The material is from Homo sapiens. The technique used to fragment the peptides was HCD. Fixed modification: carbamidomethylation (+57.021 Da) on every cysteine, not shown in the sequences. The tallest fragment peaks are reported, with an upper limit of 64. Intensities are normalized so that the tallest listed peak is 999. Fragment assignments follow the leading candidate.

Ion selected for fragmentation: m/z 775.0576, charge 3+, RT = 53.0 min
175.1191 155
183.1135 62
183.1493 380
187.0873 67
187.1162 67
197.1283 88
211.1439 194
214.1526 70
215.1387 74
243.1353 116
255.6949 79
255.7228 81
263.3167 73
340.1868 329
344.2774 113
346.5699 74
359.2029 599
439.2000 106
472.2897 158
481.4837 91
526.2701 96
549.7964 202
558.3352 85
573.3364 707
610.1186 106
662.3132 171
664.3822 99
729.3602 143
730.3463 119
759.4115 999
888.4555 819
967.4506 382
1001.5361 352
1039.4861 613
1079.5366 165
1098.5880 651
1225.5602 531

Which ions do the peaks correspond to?
* 175.1191 = y1 +R
* 359.2029 = y3 +PS
* 472.2897 = y4 +I
* 573.3364 = y5 +T
* 759.4115 = y6 +W
* 888.4555 = y7 +E
* 1001.5361 = y8 +L
* 1098.5880 = y9 +P
* 549.7964 = y9++
* 243.1353 = b2 +IE
* 729.3602 = b6
* 1039.4861 = b8 +YF
* 1225.5602 = b9 +W
* 215.1387 = a2
* 183.1493 = int. PL-CO
* 211.1439 = int. PL
* 340.1868 = int. PLE

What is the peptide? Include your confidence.
IEVYHSYFWPLEWTIPSR
Assignment confidence: 0.99

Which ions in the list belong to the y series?
y1, y3, y4, y5, y6, y7, y8 and y9.

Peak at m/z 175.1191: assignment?
Ion: y1. m/z: 175.1191. Corresponds to the last residue (R), charge 1+.

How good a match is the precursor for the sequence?
With a calculated m/z of 775.0564, the error comes to +1.6 ppm.